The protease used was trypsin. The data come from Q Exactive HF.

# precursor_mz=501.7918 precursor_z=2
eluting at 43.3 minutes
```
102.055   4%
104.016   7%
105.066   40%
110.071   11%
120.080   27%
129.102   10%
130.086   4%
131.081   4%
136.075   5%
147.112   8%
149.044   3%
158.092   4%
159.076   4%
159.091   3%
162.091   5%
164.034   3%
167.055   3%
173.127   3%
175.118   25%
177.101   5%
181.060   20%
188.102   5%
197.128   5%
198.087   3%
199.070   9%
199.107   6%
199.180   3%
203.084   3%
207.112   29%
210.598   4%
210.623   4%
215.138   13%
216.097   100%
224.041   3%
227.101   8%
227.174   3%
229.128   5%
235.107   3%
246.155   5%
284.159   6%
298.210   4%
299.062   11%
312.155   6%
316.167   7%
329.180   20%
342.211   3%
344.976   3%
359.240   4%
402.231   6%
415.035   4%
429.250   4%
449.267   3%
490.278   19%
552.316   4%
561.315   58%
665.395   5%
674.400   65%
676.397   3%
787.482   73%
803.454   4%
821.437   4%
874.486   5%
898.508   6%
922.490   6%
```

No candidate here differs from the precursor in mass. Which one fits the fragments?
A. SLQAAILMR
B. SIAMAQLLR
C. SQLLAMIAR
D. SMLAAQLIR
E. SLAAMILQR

It is C, SQLLAMIAR. b and y ion matches: 3 for A, 1 for B, 9 for C, 1 for D and 1 for E.

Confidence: 99%
Labelled peaks: y1-NH3 (158.09), y1 (175.12), a2 (188.10), b2-H2O (198.09), b2-NH3 (199.07), int LL-CO (199.18), int AM (203.08), b2 (216.10), int LL (227.17), y2-NH3 (229.13), y2 (246.16), int LLA (298.21), b3-NH3 (312.16), int LAM (316.17), b3 (329.18), y3-NH3 (342.21), y3 (359.24), int LLAM (429.25), y4 (490.28), y5 (561.32), y6 (674.40), y7 (787.48), y8-NH3 (898.51)